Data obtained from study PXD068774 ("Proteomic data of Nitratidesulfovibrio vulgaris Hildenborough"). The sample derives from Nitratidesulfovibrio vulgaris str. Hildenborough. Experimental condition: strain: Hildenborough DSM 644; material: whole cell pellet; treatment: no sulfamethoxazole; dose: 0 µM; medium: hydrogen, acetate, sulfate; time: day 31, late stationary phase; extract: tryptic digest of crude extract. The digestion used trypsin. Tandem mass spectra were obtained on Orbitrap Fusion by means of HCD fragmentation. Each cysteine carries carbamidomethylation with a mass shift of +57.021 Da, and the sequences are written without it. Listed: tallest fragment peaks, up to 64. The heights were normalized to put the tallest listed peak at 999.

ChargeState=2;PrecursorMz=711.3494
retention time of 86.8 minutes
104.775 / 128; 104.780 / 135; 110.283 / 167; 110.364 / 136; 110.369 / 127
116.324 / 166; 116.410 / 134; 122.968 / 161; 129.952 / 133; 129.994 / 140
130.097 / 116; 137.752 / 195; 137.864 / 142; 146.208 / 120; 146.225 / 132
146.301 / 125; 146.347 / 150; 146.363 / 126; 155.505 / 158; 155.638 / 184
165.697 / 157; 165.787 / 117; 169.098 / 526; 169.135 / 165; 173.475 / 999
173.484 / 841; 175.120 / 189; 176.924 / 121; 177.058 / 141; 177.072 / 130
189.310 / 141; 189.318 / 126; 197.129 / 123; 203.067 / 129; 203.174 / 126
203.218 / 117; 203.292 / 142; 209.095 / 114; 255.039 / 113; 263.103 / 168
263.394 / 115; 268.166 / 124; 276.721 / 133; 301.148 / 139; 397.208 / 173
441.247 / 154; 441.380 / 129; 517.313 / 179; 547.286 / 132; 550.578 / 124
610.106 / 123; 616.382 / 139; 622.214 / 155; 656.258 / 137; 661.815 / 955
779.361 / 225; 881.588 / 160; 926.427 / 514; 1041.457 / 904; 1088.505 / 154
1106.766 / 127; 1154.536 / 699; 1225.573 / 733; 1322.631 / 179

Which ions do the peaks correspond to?
- 661.815: y11^2+
- 1041.457: y8
- 1225.573: y10
- 1154.536: y9
- 926.427: y7
- 779.361: y6
- 175.120: y1
- 1322.631: y11
- 397.208: int. PALD
- 169.135: a2
- 268.166: b3
- 197.129: b2

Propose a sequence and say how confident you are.
VPALDFCEAMLR - high